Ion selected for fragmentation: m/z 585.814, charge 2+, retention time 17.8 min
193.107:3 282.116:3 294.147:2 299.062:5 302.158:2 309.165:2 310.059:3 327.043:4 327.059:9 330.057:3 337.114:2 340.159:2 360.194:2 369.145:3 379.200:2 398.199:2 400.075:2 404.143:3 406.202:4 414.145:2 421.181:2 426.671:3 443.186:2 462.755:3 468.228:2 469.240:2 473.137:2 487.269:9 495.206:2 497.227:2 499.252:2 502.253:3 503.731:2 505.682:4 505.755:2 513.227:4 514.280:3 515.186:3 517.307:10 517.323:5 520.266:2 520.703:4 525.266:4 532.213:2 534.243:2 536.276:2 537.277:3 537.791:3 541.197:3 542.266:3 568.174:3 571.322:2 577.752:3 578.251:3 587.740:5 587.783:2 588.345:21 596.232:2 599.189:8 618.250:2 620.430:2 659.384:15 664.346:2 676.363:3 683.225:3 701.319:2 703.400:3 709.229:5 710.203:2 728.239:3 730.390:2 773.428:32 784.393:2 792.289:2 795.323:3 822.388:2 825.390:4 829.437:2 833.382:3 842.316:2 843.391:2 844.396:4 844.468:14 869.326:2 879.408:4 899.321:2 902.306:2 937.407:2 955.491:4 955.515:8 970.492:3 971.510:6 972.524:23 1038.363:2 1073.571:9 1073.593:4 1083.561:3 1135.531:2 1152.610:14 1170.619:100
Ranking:
1. PTQANAAAGITR (confident, 99%)
Modifications: none
Molecular formula: C48H83N17O17
Calculated monoisotopic mass: 1169.6153 Da
Intensity explained: 46%
Backbone bonds with an ion: 7 of 11
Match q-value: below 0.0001
Termini: one end was not made by the enzyme
Residues the ladder does not order: A8-R12
What each peak is: 517.31 is y5, 588.35 is y6, 659.38 is y7, 773.43 is y8, 844.47 is y9, 972.52 is y10, 1073.57 is y11, 398.20 is b4, 571.32 is y6-17, 955.49 is y10-17, 1170.62 is p

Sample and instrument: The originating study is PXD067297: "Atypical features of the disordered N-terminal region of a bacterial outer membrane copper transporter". Sampled organism(s): Caulobacter vibrioides NA1000. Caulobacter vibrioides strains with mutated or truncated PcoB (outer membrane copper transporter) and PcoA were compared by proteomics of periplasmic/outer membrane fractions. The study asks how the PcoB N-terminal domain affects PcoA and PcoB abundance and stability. Recorded for this sample: strain: NA1000; medium: PYE. Digestion enzyme: trypsin. Instrument = timsTOF Pro.